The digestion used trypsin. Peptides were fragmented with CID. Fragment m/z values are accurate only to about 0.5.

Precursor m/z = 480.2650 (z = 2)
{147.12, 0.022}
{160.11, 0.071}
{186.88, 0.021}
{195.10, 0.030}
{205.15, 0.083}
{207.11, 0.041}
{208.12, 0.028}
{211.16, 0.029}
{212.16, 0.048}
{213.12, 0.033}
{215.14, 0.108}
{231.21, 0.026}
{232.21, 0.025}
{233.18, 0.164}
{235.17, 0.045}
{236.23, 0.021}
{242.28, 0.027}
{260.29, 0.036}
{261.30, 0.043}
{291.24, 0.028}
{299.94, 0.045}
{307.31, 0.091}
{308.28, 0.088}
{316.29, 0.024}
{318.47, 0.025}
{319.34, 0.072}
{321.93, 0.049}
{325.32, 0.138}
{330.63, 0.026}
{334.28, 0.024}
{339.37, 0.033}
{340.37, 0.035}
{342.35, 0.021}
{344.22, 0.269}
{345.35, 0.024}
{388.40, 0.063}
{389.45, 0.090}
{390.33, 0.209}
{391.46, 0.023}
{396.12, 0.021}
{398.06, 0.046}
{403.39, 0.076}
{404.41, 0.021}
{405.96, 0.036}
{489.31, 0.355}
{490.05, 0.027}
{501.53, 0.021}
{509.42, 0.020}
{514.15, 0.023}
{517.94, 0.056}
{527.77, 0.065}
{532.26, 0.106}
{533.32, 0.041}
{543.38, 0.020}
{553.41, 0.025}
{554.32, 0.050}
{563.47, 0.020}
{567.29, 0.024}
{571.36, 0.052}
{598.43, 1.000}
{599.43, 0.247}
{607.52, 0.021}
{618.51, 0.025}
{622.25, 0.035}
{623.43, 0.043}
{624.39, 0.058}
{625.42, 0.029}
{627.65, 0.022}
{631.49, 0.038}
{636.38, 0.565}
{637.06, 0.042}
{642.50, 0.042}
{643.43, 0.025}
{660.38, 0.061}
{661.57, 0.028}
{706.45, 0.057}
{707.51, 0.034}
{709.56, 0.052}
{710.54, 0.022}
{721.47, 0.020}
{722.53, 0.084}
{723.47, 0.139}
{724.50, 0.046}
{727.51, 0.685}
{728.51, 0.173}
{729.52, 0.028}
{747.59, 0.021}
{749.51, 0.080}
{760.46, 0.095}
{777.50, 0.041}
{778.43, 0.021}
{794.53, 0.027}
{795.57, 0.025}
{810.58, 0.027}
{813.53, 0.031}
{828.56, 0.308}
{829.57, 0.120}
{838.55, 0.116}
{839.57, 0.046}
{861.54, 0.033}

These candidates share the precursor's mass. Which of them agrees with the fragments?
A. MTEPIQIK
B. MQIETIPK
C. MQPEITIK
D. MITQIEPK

MTEPIQIK, listed as A.

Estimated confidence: 99%
Assigned peaks: 147.12 = y1 +K, 260.29 = y2 +I, 388.40 = y3 +Q, 598.43 = y5 +PI, 727.51 = y6 +E, 828.56 = y7 +T, 233.18 = b2 +MT, 813.53 = b7, 810.58 = y7-H2O, 215.14 = b2-H2O, 344.22 = b3-H2O, 554.32 = b5-H2O, 205.15 = a2, 334.28 = a3, 599.43 = y5 iso1, 728.51 = y6 iso1, 829.57 = y7 iso1